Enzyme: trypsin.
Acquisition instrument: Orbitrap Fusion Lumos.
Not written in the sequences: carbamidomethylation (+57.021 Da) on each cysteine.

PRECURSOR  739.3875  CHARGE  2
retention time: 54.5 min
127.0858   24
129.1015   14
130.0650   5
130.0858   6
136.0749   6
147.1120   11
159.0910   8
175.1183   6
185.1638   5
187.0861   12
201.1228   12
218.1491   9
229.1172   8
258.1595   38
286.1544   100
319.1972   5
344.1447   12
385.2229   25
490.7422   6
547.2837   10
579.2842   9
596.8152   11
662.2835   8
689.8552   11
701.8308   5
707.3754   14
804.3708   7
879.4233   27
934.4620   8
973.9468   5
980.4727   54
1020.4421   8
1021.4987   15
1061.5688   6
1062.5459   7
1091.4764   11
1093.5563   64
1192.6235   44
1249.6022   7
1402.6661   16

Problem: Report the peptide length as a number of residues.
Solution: Length: 13 residues.

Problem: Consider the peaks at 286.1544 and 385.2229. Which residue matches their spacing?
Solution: Gap of 99.0685 observed, consistent with residue mass 99.0684 for valine (V).

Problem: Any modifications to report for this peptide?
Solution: Nope.

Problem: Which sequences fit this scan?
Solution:
1) VWVLTGDKMETAK (confidence 99%)

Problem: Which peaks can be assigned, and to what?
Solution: y1-H2O 129.1015, y1-NH3 130.0858, y1 147.1120, immonium W 159.0910, y2-NH3 201.1228, y2 218.1491, a2 258.1595, b2 286.1544, y3 319.1972, b3 385.2229, y9^2+ 490.7422, y10^2+ 547.2837, y5 579.2842, y11^2+ 596.8152, y12^2+ 689.8552, y6 707.3754, y8 879.4233, y9 980.4727, y10 1093.5563, y11 1192.6235

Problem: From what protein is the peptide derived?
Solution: Phospholipid-transporting ATPase IG (ATP11C, Q8NB49), residues 673 to 685.

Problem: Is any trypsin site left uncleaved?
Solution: 1 skipped, after K8.

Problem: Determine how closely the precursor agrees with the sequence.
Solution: Calc. m/z 739.3896, error -2.8 ppm.